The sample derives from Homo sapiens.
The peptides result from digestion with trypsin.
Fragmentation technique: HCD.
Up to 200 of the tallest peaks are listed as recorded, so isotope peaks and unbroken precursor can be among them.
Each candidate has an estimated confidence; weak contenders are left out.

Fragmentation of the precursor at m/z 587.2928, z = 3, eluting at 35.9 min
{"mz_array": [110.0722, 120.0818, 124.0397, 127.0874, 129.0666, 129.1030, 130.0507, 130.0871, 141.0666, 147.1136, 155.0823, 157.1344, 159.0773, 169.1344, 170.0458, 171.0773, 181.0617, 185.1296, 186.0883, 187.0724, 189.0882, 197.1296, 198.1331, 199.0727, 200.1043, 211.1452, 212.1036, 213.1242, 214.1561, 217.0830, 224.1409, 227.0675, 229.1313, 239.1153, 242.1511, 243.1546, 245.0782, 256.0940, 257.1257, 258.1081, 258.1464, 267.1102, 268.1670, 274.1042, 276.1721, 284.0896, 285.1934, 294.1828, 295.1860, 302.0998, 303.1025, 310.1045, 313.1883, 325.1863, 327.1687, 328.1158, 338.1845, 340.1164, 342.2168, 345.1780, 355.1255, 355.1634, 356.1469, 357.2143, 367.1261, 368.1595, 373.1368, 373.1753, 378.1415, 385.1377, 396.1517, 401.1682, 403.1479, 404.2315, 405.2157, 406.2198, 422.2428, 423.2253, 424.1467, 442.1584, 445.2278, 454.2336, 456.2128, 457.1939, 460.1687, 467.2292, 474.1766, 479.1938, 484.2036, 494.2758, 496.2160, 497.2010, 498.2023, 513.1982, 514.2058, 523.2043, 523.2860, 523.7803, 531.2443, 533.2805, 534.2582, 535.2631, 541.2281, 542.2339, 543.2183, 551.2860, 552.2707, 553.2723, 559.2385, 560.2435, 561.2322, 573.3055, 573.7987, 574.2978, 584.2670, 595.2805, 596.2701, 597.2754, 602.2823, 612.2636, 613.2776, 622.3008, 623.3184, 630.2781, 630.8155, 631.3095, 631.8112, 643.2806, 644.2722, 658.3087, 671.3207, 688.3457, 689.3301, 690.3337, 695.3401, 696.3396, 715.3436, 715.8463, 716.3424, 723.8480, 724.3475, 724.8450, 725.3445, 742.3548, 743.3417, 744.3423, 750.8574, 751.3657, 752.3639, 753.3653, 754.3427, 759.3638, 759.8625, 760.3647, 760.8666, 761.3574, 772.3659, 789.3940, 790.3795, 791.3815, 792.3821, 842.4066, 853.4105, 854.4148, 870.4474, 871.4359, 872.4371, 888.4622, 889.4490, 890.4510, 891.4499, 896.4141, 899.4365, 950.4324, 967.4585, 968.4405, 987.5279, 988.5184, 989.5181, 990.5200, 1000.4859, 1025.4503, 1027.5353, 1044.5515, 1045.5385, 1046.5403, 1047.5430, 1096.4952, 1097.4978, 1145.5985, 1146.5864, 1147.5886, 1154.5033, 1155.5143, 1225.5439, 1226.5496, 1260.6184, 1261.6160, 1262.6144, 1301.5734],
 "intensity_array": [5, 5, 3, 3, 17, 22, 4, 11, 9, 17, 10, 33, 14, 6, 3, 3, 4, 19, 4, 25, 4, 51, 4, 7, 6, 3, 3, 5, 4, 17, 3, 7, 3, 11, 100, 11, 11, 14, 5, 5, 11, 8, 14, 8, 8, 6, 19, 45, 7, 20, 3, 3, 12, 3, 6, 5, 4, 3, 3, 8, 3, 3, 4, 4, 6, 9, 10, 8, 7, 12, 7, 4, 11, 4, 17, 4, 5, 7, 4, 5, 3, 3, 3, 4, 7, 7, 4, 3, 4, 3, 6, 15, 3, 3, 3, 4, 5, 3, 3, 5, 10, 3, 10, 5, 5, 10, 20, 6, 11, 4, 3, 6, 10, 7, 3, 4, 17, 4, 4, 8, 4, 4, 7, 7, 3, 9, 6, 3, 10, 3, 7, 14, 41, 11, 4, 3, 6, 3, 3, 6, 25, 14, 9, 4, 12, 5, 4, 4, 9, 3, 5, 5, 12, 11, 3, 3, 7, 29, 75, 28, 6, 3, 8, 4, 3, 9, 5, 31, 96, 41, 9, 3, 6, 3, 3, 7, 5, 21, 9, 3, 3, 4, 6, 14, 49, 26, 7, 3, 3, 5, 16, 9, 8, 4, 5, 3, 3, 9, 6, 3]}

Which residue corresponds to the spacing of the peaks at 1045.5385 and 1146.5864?
With a residue mass of 101.0477, threonine (T) matches the gap of 101.0479.

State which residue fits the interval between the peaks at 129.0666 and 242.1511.
A residue mass of 113.0841, that of leucine or isoleucine (L/I), matches the observed gap of 113.0845.

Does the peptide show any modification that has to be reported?
Yes. Modification entry: deamidation on Q15.

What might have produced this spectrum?
1. GALAGEDTGVVTHEQ(deam)FK	99%

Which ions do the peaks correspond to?
- imm(H), 110.0722
- imm(F), 120.0818
- b2+, 129.0666
- y1-H2O+, 129.1030
- y1-NH3+, 130.0871
- internal-TG-H2O, 141.0666
- y1+, 147.1136
- internal-AL-CO, 157.1344
- internal-TG, 159.0773
- internal-AL, 185.1296
- internal-GE, 187.0724
- internal-DT-CO, 189.0882
- internal-DT-H2O, 199.0727
- a3+, 214.1561
- internal-DT, 217.0830
- b3-H2O+, 224.1409
- internal-ED-H2O, 227.0675
- internal-TH, 239.1153
- b3+, 242.1511
- b3+ M+1, 243.1546
- internal-ED, 245.0782
- internal-DTG-H2O, 256.0940
- internal-AGE, 258.1081
- internal-TGV, 258.1464
- internal-HE, 267.1102
- internal-DTG, 274.1042
- y2-H2O+, 276.1721
- internal-GED-H2O, 284.0896
- a4+, 285.1934
- y2+, 294.1828
- y2+ M+1, 295.1860
- internal-GED, 302.0998
- internal-GED M+1, 303.1025
- b4+, 313.1883
- internal-VTH, 338.1845
- internal-TGVV, 357.2143
- internal-THE, 368.1595
- internal-AGED, 373.1368
- internal-DTGV, 373.1753
- internal-HEQ(deam)-H2O, 378.1415
- internal-HEQ(deam), 396.1517
- internal-GEDT, 403.1479
- y3-H2O+, 405.2157
- y3-H2O+ M+1, 406.2198
- y3+, 423.2253
- y7++, 445.2278
- internal-VTHE, 467.2292
- internal-THEQ(deam), 497.2010
- internal-THEQ(deam) M+1, 498.2023
- y4-H2O+, 534.2582
- y4-H2O+ M+1, 535.2631
- y4+, 552.2707
- y4+ M+1, 553.2723
- y10++, 573.7987
- y10++ M+1, 574.2978
- b7-H2O+, 596.2701
- b7-H2O+ M+1, 597.2754
- y11-H2O++, 622.3008
- y11++, 631.3095
- y11++ M+1, 631.8112
- y5-H2O+, 671.3207
- y5+, 689.3301
- y5+ M+1, 690.3337
- y13-H2O++, 715.3436
- y13-H2O++ M+1, 715.8463
- y13-H2O++ M+2, 716.3424
- y13++, 724.3475
- y13++ M+1, 724.8450
- y13++ M+2, 725.3445
- y14-H2O++, 750.8574
- y14-H2O++ M+1, 751.3657
- b9-H2O+, 754.3427
- y14++, 759.8625
- y14++ M+1, 760.3647
- y14++ M+2, 760.8666
- y6-H2O+, 772.3659
- y6+, 790.3795
- y6+ M+1, 791.3815
- y6+ M+2, 792.3821
- b10-H2O+, 853.4105
- b10-H2O+ M+1, 854.4148
- y7-H2O+, 871.4359
- y7-H2O+ M+1, 872.4371
- y7+, 889.4490
- y7+ M+1, 890.4510
- y7+ M+2, 891.4499
- y8+, 988.5184
- y8+ M+1, 989.5181
- y8+ M+2, 990.5200
- y9-H2O+, 1027.5353
- y9+, 1045.5385
- y9+ M+1, 1046.5403
- y9+ M+2, 1047.5430
- y10+, 1146.5864
- y10+ M+1, 1147.5886
- y11+, 1261.6160
- y11+ M+1, 1262.6144

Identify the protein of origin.
Serine/threonine-protein kinase PAK 6 (PAK6, Q9NQU5), residues 375 to 391.

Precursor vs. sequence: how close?
Error +8.0 ppm vs. calculated m/z 587.2881.